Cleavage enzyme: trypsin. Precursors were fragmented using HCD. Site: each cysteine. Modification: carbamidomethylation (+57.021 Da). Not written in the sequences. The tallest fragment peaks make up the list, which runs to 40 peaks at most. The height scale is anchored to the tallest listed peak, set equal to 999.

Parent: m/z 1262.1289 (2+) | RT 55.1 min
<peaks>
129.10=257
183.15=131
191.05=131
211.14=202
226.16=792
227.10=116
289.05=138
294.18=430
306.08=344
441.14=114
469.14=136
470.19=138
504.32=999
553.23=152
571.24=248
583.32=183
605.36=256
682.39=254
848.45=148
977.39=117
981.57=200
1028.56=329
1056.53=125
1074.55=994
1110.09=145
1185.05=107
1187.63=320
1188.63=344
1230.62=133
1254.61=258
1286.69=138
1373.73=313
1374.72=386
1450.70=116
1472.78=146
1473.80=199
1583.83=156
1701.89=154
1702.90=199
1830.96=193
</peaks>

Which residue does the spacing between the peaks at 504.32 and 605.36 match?
The gap equals 101.04 and corresponds to threonine (T), which has a residue mass of 101.05.

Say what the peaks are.
294.18 y2 +FK | 504.32 y4 +PL | 605.36 y5 +T | 848.45 y8 +GGE | 1074.55 y10 +PE | 1187.63 y11 +L | 1286.69 y12 +V | 1373.73 y13 +S | 1701.89 y16 +TQV | 191.05 b1 +[Carbamyl]-M[Oxidation] | 306.08 b2 +D | 469.14 b3 +Y | 129.10 y1-18 | 1056.53 y10-18 | 1583.83 y15-17 | 441.14 a3 | 183.15 internal LP-28 | 211.14 internal LP | 226.16 internal PK | 227.10 internal PE | 470.19 internal PEGGE | 571.24 internal PEGGET | 583.32 internal PKQTQ | 682.39 internal PKQTQV | 1188.63 y11 13C | 1374.72 y13 13C | 1702.90 y16 13C

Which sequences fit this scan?
[Carbamyl]-M[Oxidation]DYPKQTQVSVLPEGGETPLFK
Chance of being right: 99%

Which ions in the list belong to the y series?
y2, y4, y5, y8, y10, y11, y12, y13 and y16.

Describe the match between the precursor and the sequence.
By calculation the m/z is 1262.1254, which means an error of +2.8 ppm.

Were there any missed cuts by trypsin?
1, C-terminal to K5.